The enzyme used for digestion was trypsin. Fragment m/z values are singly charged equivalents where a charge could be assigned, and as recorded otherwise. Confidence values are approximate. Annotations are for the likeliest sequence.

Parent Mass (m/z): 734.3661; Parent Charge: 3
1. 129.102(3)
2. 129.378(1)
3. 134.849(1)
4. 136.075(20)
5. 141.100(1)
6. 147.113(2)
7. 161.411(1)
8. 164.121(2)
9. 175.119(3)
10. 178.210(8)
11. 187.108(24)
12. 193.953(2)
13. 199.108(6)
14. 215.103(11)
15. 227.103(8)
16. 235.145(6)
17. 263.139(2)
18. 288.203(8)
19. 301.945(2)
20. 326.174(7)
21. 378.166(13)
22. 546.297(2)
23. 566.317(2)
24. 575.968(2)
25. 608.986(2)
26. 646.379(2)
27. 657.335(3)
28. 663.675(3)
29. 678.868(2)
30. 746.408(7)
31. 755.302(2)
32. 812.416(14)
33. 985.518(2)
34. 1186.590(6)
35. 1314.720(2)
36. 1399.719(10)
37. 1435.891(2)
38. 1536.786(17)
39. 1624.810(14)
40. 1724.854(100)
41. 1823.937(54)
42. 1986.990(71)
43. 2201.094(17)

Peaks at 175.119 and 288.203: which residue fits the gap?
The peaks are 113.084 apart, matching leucine or isoleucine (L/I) with residue mass 113.084.

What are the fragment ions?
imm Y 136.075 | y1 175.119 | a2 187.108 | internal PE-CO 199.108 | b2 215.103 | internal PE 227.103 | internal VY-CO 235.145 | internal VY 263.139 | y2 288.203 | internal PEV 326.174 | b3 378.166 | y4 546.297 | y6 746.408 | y14(2+) 812.416 | y10 1186.590 | y12 1399.719 | y13 1536.786 | y15 1724.854 | y16 1823.937 | y17 1986.990 | precursor 2201.094

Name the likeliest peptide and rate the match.
DVYVTSHGRPEVDVTEELR
Certainty: 99%
Competing matches: none found